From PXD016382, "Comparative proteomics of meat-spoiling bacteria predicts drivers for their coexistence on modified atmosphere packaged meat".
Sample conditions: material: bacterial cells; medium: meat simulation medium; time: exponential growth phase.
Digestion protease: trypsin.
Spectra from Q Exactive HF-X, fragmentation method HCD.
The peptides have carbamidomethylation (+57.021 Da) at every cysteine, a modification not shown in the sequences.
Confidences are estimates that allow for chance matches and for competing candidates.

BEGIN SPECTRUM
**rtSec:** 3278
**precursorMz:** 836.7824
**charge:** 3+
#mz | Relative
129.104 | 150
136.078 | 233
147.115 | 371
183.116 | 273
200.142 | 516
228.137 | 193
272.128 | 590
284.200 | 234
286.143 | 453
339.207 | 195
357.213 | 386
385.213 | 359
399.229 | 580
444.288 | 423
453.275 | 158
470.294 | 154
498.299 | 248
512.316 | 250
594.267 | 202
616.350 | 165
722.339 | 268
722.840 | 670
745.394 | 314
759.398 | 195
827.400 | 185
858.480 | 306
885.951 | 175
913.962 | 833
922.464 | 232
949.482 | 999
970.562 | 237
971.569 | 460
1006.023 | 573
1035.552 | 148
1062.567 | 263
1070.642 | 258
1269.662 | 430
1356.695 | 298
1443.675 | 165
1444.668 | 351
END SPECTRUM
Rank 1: VDGLLLAGGQDISPHLYGEEPSIK - almost certain
Chemical formula: C112H178N28O37
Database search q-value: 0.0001
From protein: Gamma-glutamyl-gamma-aminobutyrate hydrolase family protein (RAK27_00410, A0AAW9JNQ5)
Residues whose order the peaks leave open: V1-G3, G8-I12, P14-H15, G18-E20, P21-I23
Assignments: y1-H2O 129.104; imm. Y 136.078; y1 147.115; b3 272.128; int. GLL 284.200; int. DGL 286.143; b4 385.213; int. DGLL 399.229; y4 444.288; b5 498.299; y7 759.398; y17²⁺ 913.962; y8 922.464; y18²⁺ 949.482; y19²⁺ 1006.023; y9 1035.552; y20²⁺ 1062.567; y11 1269.662; y12 1356.695